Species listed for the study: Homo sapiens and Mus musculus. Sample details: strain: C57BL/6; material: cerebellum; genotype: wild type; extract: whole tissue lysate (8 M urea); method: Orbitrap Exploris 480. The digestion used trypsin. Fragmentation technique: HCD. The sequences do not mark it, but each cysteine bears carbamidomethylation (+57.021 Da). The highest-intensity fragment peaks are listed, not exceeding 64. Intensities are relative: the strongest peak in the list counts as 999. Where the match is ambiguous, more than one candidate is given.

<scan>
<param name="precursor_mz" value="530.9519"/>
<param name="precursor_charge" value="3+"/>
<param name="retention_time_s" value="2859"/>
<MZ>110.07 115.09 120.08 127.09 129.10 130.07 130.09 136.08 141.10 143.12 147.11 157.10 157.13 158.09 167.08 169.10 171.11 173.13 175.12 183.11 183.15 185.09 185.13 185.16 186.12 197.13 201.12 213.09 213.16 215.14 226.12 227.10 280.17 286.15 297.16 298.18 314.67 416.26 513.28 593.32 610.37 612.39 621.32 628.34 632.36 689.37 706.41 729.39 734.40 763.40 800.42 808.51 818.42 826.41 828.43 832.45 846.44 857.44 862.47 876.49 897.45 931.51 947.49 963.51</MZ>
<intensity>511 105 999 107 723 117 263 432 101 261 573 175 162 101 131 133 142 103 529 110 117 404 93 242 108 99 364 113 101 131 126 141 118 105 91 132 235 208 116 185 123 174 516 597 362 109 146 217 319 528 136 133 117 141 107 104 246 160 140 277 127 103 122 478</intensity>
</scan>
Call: YRMGLIQTPDQLR (99%)
Modified residues: none | Elemental formula: C69H115N21O20S | Monoisotopic mass: 1589.8348 Da | Mass error: -0.6 ppm | Intensity explained: 30% | Bond coverage: 6 of 12 | Order taken from the database: Y1-L5, P9-D10, Q11-L12
Explained peaks: 628.34 = y5, 175.12 = y1, 621.32 = b5, 963.51 = b8, 136.08 = immonium Y, 734.40 = b6, 314.67 = y5++, 729.39 = y6, 416.26 = y3, 593.32 = a5, 857.44 = y7, 706.41 = a6, 862.47 = b7, 513.28 = y4-H2O, 158.09 = y1-NH3